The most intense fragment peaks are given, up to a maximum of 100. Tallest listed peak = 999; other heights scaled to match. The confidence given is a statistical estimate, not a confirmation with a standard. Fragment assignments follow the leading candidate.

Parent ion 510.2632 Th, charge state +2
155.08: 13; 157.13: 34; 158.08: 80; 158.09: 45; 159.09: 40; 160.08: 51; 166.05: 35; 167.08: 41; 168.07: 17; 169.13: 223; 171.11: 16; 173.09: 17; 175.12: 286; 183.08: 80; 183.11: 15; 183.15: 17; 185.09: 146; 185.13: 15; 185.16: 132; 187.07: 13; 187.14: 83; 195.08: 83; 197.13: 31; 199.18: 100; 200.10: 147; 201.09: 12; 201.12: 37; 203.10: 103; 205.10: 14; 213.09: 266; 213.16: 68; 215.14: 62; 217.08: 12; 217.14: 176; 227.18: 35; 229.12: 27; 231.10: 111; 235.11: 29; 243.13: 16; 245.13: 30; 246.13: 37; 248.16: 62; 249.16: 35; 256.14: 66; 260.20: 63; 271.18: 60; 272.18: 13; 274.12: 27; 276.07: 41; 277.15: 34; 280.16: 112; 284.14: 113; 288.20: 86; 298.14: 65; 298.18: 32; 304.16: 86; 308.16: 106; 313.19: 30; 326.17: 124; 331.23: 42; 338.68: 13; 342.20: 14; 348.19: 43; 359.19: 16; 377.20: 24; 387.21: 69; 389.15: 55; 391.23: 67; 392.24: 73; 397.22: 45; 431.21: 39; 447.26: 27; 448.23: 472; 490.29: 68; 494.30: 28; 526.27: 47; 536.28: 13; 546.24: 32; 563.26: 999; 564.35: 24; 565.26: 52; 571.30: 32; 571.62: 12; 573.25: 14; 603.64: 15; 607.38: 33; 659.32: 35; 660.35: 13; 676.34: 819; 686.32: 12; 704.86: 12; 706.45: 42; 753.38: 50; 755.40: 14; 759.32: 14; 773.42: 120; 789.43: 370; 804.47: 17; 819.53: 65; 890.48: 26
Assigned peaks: y(1) +R at 175.12, y(2) +L at 288.20, y(3) +C(cam) at 448.23, y(4) +D at 563.26, y(5) +L at 676.34, y(5)++ at 338.68, y(6) +L at 789.43, y(7) +T at 890.48, b(2) +ET at 231.10, y(1)-NH3 at 158.09, y(2)-NH3 at 271.18, y(3)-NH3 at 431.21, y(4)-NH3 at 546.24, y(5)-NH3 at 659.32, b(2)-H2O at 213.09, b(3)-H2O at 326.17, a(2) at 203.10, internal-TL-CO at 187.14, internal-TL-H2O at 197.13, internal-LL-CO at 199.18, internal-LD-CO at 201.12, internal-TL at 215.14, internal-LL at 227.18, internal-LD at 229.12, internal-C(cam)L-CO at 246.13, internal-C(cam)L at 274.12, internal-DC(cam) at 276.07, internal-LLD at 342.20, internal-LDC(cam) at 389.15
Ranked matches: {"ETLLDC(cam)LR": "99%"}
Formula: C42H74N12O15S; Calculated monoisotopic mass: 1018.5117 Da; Precursor error: +0.1 ppm; Share of listed intensity explained: 56%; Organism: Ruegeria pomeroyi; Residues the ladder does not order: none
Probably co-isolated: AQLVLYALK [z=2] - b(2) at 200.10, y(2) at 260.20, b(3) at 313.19, y(3) at 331.23, y(4) at 494.30, y(5) at 607.38, y(6) at 706.45, y(7) at 819.53

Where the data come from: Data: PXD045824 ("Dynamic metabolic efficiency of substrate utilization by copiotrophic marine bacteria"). Species listed for the study: Alteromonas macleodii and Ruegeria pomeroyi DSS-3. The sample: strain: DSS-3; material: cells; medium: acetate. The protease here was trypsin. Spectra from Orbitrap Fusion.